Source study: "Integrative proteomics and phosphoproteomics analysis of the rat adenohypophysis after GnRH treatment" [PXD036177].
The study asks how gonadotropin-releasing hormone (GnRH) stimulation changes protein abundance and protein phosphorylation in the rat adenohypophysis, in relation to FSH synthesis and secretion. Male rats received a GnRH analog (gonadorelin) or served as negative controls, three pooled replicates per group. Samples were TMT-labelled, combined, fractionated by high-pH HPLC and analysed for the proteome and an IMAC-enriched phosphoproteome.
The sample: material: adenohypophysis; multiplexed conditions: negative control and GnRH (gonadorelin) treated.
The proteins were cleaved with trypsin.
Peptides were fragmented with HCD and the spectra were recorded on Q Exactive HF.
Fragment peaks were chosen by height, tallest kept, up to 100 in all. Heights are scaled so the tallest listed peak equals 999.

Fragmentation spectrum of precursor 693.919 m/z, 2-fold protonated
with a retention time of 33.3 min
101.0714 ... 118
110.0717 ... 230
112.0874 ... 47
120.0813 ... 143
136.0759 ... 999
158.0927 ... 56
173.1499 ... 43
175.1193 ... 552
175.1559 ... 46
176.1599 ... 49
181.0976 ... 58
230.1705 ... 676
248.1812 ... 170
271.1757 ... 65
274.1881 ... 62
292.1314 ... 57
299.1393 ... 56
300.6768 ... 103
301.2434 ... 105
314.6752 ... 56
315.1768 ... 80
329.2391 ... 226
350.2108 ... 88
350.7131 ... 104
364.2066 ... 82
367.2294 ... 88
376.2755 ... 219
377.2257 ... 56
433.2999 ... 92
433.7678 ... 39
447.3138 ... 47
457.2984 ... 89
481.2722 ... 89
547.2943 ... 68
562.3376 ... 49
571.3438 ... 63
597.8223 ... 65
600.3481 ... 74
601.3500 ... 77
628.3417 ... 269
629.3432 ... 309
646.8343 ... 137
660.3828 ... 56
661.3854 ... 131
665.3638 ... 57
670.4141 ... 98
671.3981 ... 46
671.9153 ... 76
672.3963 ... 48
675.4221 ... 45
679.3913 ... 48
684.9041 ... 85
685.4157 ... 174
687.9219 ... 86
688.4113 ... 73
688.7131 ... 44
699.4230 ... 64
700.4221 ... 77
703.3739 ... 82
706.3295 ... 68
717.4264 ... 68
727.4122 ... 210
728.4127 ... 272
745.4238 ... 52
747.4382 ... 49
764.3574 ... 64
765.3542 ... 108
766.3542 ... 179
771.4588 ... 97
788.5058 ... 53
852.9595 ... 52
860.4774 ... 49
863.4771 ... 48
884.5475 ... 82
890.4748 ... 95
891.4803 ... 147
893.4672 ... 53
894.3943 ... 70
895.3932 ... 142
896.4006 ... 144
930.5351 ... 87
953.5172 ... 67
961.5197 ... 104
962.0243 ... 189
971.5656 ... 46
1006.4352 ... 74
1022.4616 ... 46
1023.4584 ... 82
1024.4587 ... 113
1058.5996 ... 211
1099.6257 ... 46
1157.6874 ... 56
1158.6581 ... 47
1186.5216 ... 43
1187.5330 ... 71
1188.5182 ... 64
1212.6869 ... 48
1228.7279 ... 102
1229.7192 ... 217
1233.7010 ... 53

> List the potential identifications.
(tmt)-VQNVTISQLR, probability 99%

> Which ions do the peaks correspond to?
101.0714 = imm. Q, 112.0874 = imm. R-NH3, 158.0927 = y1-NH3, 175.1193 = y1, 230.1705 = cleaved tag, 271.1757 = y2-NH3, 301.2434 = a1, 329.2391 = b1, 350.2108 = y6-H2O^2, 457.2984 = b2, 571.3438 = b3, 670.4141 = b4, 684.9041 = p-H2O^2, 685.4157 = p-NH3^2, 699.4230 = y6-H2O, 717.4264 = y6, 771.4588 = b5, 884.5475 = b6, 930.5351 = y8, 971.5656 = b7, 1058.5996 = y9, 1099.6257 = b8

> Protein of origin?
Cytosolic endo-beta-N-acetylglucosaminidase (Engase, A6HL61), residues 608 to 617.

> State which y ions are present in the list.
y1, y6, y8 and y9.

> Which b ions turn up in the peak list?
b1, b2, b3, b4, b5, b6, b7 and b8.